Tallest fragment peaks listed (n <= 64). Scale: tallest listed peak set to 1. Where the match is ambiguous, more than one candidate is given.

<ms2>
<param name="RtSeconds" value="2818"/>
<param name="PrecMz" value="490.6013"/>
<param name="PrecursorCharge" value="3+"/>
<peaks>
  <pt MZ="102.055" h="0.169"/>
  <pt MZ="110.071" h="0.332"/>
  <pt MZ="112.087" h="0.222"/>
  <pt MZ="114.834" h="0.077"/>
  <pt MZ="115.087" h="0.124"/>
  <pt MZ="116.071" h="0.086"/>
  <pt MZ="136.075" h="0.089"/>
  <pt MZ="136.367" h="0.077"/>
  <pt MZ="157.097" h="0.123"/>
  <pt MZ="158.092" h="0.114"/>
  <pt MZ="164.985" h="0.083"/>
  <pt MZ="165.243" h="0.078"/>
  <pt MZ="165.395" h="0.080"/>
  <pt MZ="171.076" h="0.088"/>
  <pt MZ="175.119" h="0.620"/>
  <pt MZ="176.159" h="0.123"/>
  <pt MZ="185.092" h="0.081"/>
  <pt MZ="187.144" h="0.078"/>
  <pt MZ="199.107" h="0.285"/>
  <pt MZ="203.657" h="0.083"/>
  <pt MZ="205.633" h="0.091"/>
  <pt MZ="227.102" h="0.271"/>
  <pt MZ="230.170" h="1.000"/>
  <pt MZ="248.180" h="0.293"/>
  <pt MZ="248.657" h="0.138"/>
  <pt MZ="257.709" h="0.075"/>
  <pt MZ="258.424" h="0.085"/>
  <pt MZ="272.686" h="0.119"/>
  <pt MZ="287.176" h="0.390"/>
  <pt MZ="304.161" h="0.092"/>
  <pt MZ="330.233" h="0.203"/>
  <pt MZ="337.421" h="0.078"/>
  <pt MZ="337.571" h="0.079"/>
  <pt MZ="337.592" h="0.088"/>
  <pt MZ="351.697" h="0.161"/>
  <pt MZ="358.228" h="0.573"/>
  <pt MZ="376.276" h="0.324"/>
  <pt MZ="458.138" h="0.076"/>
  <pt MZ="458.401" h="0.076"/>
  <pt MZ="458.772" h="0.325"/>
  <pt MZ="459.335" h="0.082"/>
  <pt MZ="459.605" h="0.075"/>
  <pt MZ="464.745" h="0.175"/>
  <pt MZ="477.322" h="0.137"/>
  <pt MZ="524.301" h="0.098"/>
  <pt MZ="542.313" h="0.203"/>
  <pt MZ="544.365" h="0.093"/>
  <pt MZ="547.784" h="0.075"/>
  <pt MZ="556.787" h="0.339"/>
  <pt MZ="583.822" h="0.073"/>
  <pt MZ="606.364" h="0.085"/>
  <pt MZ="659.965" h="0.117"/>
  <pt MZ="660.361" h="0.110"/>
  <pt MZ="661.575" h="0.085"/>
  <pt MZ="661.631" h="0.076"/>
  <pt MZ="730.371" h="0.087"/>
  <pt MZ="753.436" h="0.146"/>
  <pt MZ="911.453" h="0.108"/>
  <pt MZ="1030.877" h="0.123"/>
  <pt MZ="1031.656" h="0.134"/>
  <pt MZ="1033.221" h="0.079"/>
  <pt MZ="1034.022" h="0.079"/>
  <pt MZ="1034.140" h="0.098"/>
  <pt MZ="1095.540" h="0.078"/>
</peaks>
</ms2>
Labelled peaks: 175.119 [y1 +R], 304.161 [y2 +E], 287.176 [y4²⁺ +LR], 351.697 [y5²⁺ +E], 464.745 [y7²⁺ +PE], 556.787 [y9²⁺ +PS], 358.228 [b1 +[+229.1629]-Q], 542.313 [b3 +PS], 583.822 [b8²⁺], 158.092 [y1-NH3], 911.453 [y7-NH3], 1095.540 [y9-NH3], 547.784 [y9-H2O²⁺], 524.301 [b3-H2O], 330.233 [a1], 102.055 [E immonium], 112.087 [R-NH3 immonium], 230.170 [whole tag]
Call: [+229.1629]-QPSPEELRER (firm, 99%)
Mods: a TMT 6/10/11-plex tag on the N-terminus; Formula: C59[13C]4H105N18[15N]O21; Calculated monoisotopic mass: 1468.7837 Da; Backbone bonds with an ion: 6 of 9; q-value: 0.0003; Source protein: Protein PRRC2C (Prrc2c, Q3TLH4); Position in protein: 499-508; Protein's organism: Mus musculus; Precursor neutral mass: 1468.782 Da; Order taken from the database: P2-S3, P4-E5, L7-R8

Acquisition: Organism: Mus musculus. Conditions of this sample: material: primary lung fibroblasts; tmt channels: control, hypoosmotic, hyperosmotic, low temperature, high temperature (duplicates) mixed in one run. Protein cleavage by trypsin. How were the spectra acquired? On Q Exactive, using HCD.